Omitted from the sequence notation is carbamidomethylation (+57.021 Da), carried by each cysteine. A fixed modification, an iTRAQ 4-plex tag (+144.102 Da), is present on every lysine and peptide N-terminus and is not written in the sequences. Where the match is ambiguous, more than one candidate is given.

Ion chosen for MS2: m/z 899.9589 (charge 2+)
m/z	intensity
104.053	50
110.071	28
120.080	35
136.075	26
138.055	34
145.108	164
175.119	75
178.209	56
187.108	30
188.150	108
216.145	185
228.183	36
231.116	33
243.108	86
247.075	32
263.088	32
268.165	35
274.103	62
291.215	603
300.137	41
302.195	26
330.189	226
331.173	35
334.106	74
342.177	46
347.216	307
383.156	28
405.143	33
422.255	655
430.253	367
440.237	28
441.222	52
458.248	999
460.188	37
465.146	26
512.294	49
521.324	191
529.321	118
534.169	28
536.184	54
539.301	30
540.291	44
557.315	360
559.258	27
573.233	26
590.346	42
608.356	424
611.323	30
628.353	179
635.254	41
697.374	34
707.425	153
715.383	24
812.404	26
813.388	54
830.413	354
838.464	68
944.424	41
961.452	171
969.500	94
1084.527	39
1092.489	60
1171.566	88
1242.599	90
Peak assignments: y1 +K = 291.215; y2 +M = 422.255; y3 +V = 521.324; y4 +S = 608.356; y5 +V = 707.425; y6 +M = 838.464; y7 +M = 969.500; y8 +D = 1084.527; y9 +S = 1171.566; y10 +A = 1242.599; b1 +A = 216.145; b2 +N = 330.189; b3 +Q = 458.248; b4 +V = 557.315; b5 +A = 628.353; b6 +S = 715.383; b7 +D = 830.413; b8 +M = 961.452; b9 +M = 1092.489; y4-H2O = 590.346; b3-H2O = 440.237; b3-NH3 = 441.222; b4-H2O = 539.301; b4-NH3 = 540.291; b5-NH3 = 611.323; b6-H2O = 697.374; b7-H2O = 812.404; b7-NH3 = 813.388; b8-NH3 = 944.424; a1 = 188.150; a2 = 302.195; a3 = 430.253; a4 = 529.321; internal-VS = 187.108; internal-MV = 231.116; internal-NQ = 243.108; internal-DM = 247.075; internal-MM = 263.088; internal-ASD = 274.103; internal-SDM = 334.106; internal-NQV = 342.177; internal-ASDM = 405.143; internal-SDMM = 465.146; M immonium = 104.053; cleaved tag = 145.108
Top hit: ANQVASDMMVSVMK (99%)
Elemental formula: C69[13C]6H131N19[15N]2O23S3; Mass error: +0.1 ppm; Cleavages seen: 13 of 13; Observed mass: 1797.903 Da; Specificity: one end was not made by the enzyme; Residues whose order the peaks leave open: none

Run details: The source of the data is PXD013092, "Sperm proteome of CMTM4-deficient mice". The sample material stems from Mus musculus. Conditions of this sample: material: sperm; itraq mix: Cmtm4 knockout and wild type. Digestion: trypsin. The instrument used was Q Exactive.